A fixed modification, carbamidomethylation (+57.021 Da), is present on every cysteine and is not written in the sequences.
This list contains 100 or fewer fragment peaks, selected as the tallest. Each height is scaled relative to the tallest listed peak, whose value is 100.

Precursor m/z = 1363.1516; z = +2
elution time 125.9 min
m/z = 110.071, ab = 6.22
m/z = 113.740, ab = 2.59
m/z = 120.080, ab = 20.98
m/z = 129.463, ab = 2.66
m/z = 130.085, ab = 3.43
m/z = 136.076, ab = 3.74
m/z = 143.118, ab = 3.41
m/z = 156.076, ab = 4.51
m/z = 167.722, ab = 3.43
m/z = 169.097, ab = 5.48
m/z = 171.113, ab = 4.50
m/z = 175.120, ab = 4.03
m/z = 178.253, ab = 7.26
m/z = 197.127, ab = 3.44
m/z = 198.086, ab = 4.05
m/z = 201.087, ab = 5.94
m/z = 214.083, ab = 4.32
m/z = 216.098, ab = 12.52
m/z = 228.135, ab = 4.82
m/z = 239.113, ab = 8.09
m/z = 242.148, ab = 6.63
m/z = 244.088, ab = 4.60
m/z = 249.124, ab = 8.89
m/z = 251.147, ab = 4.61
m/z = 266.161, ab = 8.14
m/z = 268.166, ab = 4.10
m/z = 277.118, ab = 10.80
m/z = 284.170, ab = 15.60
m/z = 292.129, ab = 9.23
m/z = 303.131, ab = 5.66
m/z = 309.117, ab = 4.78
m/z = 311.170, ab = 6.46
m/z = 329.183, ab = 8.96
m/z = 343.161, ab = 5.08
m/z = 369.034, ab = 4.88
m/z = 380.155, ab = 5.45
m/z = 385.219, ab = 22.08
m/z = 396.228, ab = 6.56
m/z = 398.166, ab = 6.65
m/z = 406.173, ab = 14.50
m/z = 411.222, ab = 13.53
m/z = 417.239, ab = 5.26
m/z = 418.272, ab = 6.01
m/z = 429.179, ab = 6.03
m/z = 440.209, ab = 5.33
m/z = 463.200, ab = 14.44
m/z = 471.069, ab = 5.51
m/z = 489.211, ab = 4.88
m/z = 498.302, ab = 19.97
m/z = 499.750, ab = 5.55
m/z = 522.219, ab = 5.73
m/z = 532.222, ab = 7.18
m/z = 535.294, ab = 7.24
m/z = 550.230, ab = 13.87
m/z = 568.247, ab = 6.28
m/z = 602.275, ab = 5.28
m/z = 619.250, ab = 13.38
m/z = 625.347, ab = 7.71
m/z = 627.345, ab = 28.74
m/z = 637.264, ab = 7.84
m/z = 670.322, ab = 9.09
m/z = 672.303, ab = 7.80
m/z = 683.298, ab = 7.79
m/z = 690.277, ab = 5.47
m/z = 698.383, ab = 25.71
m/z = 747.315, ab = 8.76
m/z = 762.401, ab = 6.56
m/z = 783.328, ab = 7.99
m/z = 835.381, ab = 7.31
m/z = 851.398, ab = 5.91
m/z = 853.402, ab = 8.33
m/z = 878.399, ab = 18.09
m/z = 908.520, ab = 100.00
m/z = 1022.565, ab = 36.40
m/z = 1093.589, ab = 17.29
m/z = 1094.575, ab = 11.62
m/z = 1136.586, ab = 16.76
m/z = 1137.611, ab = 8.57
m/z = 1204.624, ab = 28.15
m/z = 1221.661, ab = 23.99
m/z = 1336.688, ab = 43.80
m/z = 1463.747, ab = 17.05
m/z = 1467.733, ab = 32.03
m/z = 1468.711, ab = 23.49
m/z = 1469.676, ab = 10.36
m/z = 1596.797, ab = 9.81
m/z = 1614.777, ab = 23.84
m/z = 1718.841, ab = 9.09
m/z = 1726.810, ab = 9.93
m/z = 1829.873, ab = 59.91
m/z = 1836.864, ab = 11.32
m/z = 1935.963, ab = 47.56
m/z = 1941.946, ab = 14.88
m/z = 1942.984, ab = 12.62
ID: EFFGSSQLSQFMDQANPLAELTHK, 0.99
Modifications: none; Formula: C121H181N31O39S; Theoretical neutral mass: 2724.2854 Da; Explained intensity: 62%; Backbone bonds with an ion: 16 of 23
Peak labels: 284.170: y2 | 385.219: y3 | 498.302: y4 | 627.345: y5 | 698.383: y6 | 908.520: y8 | 1022.565: y9 | 1093.589: y10 | 1221.661: y11 | 1336.688: y12 | 1467.733: y13 | 1614.777: y14 | 1829.873: y16 | 1942.984: y17 | 277.118: b2 | 568.247: b5 | 783.328: b7 | 130.085: y1-17 | 266.161: y2-18 | 1204.624: y11-17 | 1596.797: y14-18 | 406.173: b3-18 | 463.200: b4-18 | 550.230: b5-18 | 637.264: b6-18 | 878.399: b8-18 | 249.124: a2 | 198.086: int(SQ-18) | 201.087: int(AE) | 216.098: int(SQ) | 239.113: int(TH) | 242.148: int(QL) | 292.129: int(FGS) | 303.131: int(SSQ) | 311.170: int(SQL-18) | 329.183: int(SQL) | 411.222: int(PLAE) | 110.071: immonium H | 120.080: immonium F

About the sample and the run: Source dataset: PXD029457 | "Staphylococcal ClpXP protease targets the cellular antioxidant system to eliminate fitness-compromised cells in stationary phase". Species sampled: Staphylococcus aureus. Peptides were produced with trypsin as the protease. Which instrument? Orbitrap Fusion Lumos.